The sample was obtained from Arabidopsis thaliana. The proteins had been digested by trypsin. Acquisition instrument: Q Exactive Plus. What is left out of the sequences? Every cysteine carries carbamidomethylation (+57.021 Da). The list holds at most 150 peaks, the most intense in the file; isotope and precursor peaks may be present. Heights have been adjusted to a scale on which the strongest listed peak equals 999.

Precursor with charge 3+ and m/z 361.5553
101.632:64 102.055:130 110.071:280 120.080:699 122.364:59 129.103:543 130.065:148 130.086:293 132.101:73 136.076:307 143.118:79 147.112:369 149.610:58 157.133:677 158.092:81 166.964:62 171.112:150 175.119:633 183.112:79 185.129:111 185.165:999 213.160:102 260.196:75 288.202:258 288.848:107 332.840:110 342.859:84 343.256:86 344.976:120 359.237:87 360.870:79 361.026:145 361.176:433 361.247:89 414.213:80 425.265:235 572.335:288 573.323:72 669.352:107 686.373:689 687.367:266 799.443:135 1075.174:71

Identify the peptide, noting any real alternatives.
LVALNFHIR
Confidence in the match: very strong
Other possibilities: -

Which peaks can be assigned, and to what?
110.071 is imm(H); 120.080 is imm(F); 143.118 is int. VA-CO; 157.133 is int. AL-CO; 158.092 is y1-NH3; 171.112 is int. VA; 175.119 is y1; 185.129 is int. AL; 185.165 is a2; 213.160 is b2; 288.202 is y2; 425.265 is y3; 572.335 is y4; 669.352 is y5-NH3; 686.373 is y5; 799.443 is y6

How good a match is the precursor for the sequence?
Error in ppm: +4.1 (calculated m/z 361.5538).

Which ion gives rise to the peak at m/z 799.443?
At m/z 799.443: y6, corresponding to the last 6 residues (LNFHIR), charge 1+.

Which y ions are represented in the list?
y1, y2, y3, y4, y5 and y6.

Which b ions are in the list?
b2.